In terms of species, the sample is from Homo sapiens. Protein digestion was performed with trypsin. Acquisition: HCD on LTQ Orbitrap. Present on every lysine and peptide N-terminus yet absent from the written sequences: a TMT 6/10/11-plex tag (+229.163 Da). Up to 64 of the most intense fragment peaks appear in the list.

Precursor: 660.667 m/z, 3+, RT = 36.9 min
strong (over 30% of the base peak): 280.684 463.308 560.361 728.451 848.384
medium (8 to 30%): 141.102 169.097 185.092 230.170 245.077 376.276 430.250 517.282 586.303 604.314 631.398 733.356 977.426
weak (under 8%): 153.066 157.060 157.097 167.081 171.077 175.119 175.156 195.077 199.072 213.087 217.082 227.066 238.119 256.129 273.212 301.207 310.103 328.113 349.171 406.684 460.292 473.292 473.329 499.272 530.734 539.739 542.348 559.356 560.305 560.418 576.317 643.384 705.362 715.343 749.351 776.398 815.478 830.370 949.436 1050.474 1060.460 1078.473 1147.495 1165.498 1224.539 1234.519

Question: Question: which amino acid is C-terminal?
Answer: K, that is, lysine.

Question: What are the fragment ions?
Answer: 376.276 = y1, 463.308 = y2, 560.361 = y3, 280.684 = y3++, 631.398 = y4, 728.451 = y5, 815.478 = y6, 301.207 = b1, 430.250 = b2, 517.282 = b3, 604.314 = b4, 733.356 = b5, 848.384 = b6, 977.426 = b7, 1078.473 = b8, 1165.498 = b9, 542.348 = y3-H2O, 499.272 = b3-H2O, 586.303 = b4-H2O, 715.343 = b5-H2O, 830.370 = b6-H2O, 1060.460 = b8-H2O, 1147.495 = b9-H2O, 1234.519 = b10-H2O, 273.212 = a1, 576.317 = a4, 705.362 = a5, 949.436 = a7, 1050.474 = a8, 141.102 = int(PA-CO), 157.097 = int(SP-CO), 167.081 = int(SP-H2O), 169.097 = int(PA), 185.092 = int(SP), 199.072 = int(ES-H2O), 217.082 = int(ES), 227.066 = int(ED-H2O), 238.119 = int(SPA-H2O), 245.077 = int(ED), 256.129 = int(SPA), 230.170 = whole tag

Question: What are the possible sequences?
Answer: AESSEDETSSPAPSK [99%]

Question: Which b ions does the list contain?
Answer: b1, b2, b3, b4, b5, b6, b7, b8 and b9.